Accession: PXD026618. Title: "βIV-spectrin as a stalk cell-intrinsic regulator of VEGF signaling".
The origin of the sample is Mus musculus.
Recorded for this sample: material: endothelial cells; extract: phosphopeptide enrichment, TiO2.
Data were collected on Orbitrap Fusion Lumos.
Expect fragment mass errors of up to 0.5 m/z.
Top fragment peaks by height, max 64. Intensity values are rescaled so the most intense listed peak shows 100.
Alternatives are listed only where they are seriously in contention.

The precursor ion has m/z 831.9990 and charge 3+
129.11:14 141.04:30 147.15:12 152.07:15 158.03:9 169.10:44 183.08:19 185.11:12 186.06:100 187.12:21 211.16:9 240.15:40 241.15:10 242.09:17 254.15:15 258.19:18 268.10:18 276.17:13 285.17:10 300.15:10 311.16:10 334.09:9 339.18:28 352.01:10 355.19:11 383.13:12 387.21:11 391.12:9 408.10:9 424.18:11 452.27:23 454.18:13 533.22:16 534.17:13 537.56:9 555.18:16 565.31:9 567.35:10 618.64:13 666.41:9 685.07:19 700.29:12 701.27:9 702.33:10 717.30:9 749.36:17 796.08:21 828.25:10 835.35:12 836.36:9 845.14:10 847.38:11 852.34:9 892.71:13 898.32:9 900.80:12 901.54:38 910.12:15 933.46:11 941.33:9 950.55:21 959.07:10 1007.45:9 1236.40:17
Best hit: no reliable match
Observed mass: 2492.975 Da